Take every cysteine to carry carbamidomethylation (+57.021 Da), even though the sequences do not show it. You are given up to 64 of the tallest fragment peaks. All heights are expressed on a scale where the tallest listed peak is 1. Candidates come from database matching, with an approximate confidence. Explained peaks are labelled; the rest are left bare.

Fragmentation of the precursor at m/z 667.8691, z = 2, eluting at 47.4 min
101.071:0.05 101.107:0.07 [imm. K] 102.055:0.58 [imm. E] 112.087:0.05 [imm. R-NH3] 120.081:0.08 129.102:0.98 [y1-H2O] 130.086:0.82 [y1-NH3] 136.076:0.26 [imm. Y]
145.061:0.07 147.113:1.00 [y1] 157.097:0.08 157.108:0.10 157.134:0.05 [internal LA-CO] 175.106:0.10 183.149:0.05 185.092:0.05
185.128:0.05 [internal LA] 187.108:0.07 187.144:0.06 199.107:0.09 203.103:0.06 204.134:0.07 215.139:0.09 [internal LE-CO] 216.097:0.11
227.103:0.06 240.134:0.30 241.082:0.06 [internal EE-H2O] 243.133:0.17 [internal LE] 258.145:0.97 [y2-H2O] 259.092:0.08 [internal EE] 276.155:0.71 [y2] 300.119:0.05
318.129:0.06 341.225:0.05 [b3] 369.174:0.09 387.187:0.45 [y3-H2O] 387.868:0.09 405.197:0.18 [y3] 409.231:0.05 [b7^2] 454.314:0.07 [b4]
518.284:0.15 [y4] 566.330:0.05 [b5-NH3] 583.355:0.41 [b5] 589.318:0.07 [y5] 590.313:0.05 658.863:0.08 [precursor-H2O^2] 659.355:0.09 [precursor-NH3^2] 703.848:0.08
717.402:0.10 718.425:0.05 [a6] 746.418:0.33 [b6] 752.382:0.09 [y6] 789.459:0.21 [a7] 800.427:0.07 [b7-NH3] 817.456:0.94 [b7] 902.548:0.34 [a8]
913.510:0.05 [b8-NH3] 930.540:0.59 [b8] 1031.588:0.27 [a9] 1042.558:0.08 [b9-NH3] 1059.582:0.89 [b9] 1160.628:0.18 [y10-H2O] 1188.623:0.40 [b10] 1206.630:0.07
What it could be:
1) RLALEYALEEK - 99%
Precursor error: -0.4 ppm
Matched intensity: 86%
Residues the ladder does not order: R1-A3

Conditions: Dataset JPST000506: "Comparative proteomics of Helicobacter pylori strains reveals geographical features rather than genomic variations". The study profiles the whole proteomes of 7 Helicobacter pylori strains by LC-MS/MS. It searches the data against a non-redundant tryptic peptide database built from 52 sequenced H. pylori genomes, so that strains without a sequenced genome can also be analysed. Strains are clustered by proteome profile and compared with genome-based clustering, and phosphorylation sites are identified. Sample details: organism: Helicobacter pylori. The digesting enzyme was trypsin.